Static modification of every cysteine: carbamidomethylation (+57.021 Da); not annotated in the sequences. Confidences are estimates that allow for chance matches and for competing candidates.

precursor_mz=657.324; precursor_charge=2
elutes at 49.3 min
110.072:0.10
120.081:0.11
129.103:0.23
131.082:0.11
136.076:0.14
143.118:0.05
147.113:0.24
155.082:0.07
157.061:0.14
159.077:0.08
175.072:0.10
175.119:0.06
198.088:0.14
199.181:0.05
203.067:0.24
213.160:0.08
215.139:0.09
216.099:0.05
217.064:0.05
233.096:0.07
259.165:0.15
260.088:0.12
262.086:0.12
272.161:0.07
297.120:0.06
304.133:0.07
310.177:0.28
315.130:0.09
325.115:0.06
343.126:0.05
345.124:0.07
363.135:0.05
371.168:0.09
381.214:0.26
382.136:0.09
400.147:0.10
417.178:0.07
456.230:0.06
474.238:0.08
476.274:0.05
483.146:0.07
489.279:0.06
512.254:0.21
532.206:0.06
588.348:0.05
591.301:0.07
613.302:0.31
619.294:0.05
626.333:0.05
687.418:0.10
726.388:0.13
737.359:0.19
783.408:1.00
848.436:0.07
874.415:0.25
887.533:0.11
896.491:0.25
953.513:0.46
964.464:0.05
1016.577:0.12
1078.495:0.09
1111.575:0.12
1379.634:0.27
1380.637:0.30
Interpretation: SDGTGLGLTMAYK, near certain
Molecular formula: C56H92N14O20S
Theoretical neutral mass: 1312.6333 Da
Share of listed intensity explained: 57%
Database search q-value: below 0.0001
Measured neutral mass: 1312.633 Da
Stretches of unproven order: S1-D2
Fragment annotation: y1 147.11, y2 310.18, y3 381.21, y4 512.25, y5 613.30, y6 726.39, y7 783.41, y8 896.49, y9 953.51, y11 1111.58, b2 203.07, b3 260.09, y1-H2O 129.10, b4-H2O 343.13, b5-H2O 400.15, a2 175.07, internal GT-CO 131.08, internal GT 159.08, internal GTG-H2O 198.09, internal LT 215.14, internal GTG 216.10, internal TM 233.10, internal TGL 272.16, internal TMA 304.13, Imm-Y 136.08
Probable second peptide in the scan: M[Oxidation]NTIIPGFDDEKDESLK (3+), giving b2 262.09, b3 363.14, y4 476.27, y5 591.30, y7 848.44, y9 1078.50, y12 1379.63

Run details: Experimental condition: organism: Treponema phagedenis; material: cell pellet. The digestion used trypsin. The spectra were recorded on Q Exactive.